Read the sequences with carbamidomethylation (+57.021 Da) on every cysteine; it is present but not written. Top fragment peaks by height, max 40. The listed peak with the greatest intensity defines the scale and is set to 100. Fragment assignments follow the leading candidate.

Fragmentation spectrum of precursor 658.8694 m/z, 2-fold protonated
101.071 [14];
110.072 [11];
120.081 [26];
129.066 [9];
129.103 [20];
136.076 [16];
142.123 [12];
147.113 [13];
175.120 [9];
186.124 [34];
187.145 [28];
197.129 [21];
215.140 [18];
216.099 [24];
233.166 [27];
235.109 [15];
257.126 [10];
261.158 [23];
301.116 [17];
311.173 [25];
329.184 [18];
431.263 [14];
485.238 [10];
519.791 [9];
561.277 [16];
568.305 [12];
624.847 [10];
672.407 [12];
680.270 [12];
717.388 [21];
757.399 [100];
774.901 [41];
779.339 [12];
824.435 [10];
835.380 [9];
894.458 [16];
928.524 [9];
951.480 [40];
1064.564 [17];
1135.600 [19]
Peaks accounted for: 147.113 y1, 431.263 y4, 672.407 y6, 928.524 y8, 261.158 b2, 129.103 y1-H2O, 233.166 a2, 101.071 Imm-Q, 120.081 Imm-F
What it could be: {"LFQQQLQAVNK": "firm, 99%"}
Modifications: none | Formula: C59H97N17O17 | Monoisotopic mass: 1315.7248 Da | Mass error: -0.4 ppm | Matched intensity: 20% | Residues whose order the peaks leave open: L1-F2, L6-Q7, A8-N10

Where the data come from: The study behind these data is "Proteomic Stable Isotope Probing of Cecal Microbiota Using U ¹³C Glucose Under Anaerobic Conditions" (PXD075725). Sample conditions: organism: mouse cecal microbiota; treatment: 100% U-13C glucose labelling; medium: deoxygenated M9 medium with 0.3 g/L sodium thioglycolate; setting: anaerobic incubation. Proteolytic enzyme: trypsin. These are HCD spectra acquired on Orbitrap Fusion Lumos.